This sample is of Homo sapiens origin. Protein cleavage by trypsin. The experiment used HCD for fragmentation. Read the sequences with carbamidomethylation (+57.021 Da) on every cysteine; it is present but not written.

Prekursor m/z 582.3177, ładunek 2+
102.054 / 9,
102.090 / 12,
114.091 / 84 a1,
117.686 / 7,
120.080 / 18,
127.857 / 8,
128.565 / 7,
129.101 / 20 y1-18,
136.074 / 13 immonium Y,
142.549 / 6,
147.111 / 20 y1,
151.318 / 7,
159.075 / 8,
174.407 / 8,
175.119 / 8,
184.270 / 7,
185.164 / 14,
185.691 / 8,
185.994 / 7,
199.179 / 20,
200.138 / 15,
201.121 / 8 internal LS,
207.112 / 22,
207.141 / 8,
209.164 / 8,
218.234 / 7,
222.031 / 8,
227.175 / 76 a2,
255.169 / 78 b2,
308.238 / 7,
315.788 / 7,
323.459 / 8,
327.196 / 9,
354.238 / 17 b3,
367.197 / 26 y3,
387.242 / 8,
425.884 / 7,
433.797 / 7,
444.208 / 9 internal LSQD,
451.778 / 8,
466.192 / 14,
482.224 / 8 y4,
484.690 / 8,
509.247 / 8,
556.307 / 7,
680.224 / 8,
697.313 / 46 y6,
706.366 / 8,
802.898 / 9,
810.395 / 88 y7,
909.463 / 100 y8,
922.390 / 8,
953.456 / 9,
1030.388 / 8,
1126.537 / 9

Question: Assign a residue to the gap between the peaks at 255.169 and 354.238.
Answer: Subtraction gives 99.069, which matches the residue mass of valine (V) (99.068).

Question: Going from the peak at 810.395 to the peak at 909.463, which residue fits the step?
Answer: A gap of 99.068 fits valine (V), residue mass 99.068.

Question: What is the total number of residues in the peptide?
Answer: Number of residues: 10.

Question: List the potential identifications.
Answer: {"[Acetyl]-VLVLSQDYGK": "99%"}

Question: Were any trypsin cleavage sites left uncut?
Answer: There are none.